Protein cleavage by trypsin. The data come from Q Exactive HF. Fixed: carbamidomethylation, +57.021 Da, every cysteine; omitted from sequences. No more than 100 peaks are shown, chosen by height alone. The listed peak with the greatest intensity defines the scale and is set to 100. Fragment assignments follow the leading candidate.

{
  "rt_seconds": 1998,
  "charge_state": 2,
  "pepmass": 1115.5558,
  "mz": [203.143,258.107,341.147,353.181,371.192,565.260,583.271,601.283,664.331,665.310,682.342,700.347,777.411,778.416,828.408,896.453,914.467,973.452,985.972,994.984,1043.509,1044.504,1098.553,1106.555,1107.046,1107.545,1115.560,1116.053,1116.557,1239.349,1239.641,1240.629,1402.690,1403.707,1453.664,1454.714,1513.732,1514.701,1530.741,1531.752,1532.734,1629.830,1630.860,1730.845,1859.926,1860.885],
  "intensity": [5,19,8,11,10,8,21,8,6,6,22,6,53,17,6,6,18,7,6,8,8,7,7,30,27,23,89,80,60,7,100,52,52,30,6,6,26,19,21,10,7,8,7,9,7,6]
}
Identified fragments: y6 (777.411); y7 +H (914.467); y8 +E (1043.509); y10 +PV (1239.641); y11 +Y (1402.690); y12 +Q (1530.741); y13 +V (1629.830); y14 +T (1730.845); y15 +E (1859.926); b3 +ELQ (371.192); b5 +ET (601.283); b6 +V (700.347); b7 +Q (828.408); b12 (1453.664); y7-H2O (896.453); y12-NH3 (1513.732); y16-NH3 2+ (985.972); b3-H2O (353.181); b5-H2O (583.271); b6-H2O (682.342); b8-H2O (973.452); b13-H2O (1532.734); precursor-H2O 2+ (1106.555); QE internal (258.107); y6 13C (778.416); y8 13C (1044.504); y12 13C (1531.752)
Peptide call: ELQETVQYPVEHPEKFEK
Assignment confidence: very strong
Molecular formula: C101H152N24O33; Mass error: +0.8 ppm; Share of listed intensity explained: 52%; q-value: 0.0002; Order not shown by the fragments: E1-Q3, P9-V10, P13-K18